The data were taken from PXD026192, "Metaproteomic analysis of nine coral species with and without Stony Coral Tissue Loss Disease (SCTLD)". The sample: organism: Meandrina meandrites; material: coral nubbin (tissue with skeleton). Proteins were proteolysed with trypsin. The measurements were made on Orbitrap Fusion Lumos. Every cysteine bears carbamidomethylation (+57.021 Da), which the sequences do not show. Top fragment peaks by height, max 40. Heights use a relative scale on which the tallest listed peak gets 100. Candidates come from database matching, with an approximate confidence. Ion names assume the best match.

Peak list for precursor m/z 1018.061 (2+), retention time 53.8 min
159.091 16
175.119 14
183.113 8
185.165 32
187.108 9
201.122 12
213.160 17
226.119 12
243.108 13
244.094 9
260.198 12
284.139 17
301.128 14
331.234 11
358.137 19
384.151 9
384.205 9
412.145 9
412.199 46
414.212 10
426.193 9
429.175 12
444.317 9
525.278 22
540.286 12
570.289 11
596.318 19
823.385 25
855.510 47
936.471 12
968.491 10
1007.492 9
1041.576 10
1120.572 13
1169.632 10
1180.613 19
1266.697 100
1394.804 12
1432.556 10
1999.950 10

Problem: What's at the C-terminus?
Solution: Lysine, i.e. K.

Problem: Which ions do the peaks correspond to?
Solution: 260.198 (y2); 331.234 (y3); 444.317 (y4); 855.510 (y7); 1266.697 (y11); 1394.804 (y12); 213.160 (b2); 570.289 (b6); 1180.613 (b12); 185.165 (a2); 226.119 (internal PGA); 243.108 (internal GGQ); 244.094 (internal QD); 284.139 (internal WP); 358.137 (internal GGQD); 412.199 (internal PWQ); 596.318 (internal PWQIA); 159.091 (W immonium)

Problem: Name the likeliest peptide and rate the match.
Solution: VIGGQDAKPGAWPWQIALK
Estimated confidence: very strong, 99%
Close rivals: none in contention

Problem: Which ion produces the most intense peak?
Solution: The peak at m/z 1266.697 is y11: the last 11 residues (PGAWPWQIALK), charge 1+.